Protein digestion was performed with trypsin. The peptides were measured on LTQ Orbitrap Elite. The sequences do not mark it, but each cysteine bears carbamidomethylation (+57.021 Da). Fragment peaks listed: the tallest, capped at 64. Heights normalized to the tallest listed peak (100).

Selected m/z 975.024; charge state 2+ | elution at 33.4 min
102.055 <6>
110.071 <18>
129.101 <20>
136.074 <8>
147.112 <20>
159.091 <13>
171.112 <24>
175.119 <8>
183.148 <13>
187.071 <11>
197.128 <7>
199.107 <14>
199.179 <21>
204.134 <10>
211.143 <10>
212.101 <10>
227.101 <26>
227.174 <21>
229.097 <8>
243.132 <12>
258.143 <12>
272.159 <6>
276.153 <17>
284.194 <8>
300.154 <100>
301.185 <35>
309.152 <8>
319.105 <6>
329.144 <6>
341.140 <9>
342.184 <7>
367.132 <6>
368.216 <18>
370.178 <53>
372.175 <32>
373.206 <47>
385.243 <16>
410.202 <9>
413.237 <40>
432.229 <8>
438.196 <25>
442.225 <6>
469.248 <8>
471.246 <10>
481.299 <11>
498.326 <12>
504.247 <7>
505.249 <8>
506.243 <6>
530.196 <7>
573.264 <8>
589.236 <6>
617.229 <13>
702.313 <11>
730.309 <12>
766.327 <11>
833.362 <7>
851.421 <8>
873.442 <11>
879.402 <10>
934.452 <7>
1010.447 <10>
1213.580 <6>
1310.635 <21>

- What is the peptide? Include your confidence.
  LGELILPPNEPGSSIMPGK
Confidence: 99%

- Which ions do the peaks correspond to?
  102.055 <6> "immonium E"
110.071 <18> "unknown"
129.101 <20> "y1-H2O"
136.074 <8> "unknown"
147.112 <20> "y1"
159.091 <13> "unknown"
171.112 <24> "b2"
175.119 <8> "unknown"
183.148 <13> "unknown"
187.071 <11> "unknown"
197.128 <7> "unknown"
199.107 <14> "unknown"
199.179 <21> "unknown"
204.134 <10> "y2"
211.143 <10> "unknown"
212.101 <10> "unknown"
227.101 <26> "unknown"
227.174 <21> "unknown"
229.097 <8> "unknown"
243.132 <12> "unknown"
258.143 <12> "unknown"
272.159 <6> "a3"
276.153 <17> "unknown"
284.194 <8> "unknown"
300.154 <100> "b3"
301.185 <35> "y3"
309.152 <8> "int. PPN"
319.105 <6> "unknown"
329.144 <6> "int. PGSS"
341.140 <9> "unknown"
342.184 <7> "int. IMP"
367.132 <6> "unknown"
368.216 <18> "unknown"
370.178 <53> "unknown"
372.175 <32> "unknown"
373.206 <47> "unknown"
385.243 <16> "a4"
410.202 <9> "unknown"
413.237 <40> "b4"
432.229 <8> "y4"
438.196 <25> "int. PPNE"
442.225 <6> "int. PGSSI"
469.248 <8> "unknown"
471.246 <10> "unknown"
481.299 <11> "unknown"
498.326 <12> "unknown"
504.247 <7> "unknown"
505.249 <8> "unknown"
506.243 <6> "unknown"
530.196 <7> "unknown"
573.264 <8> "int. PGSSIM"
589.236 <6> "unknown"
617.229 <13> "unknown"
702.313 <11> "unknown"
730.309 <12> "unknown"
766.327 <11> "unknown"
833.362 <7> "unknown"
851.421 <8> "unknown"
873.442 <11> "y9"
879.402 <10> "unknown"
934.452 <7> "unknown"
1010.447 <10> "unknown"
1213.580 <6> "y12"
1310.635 <21> "y13"

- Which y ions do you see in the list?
  y1, y2, y3, y4, y9, y12 and y13.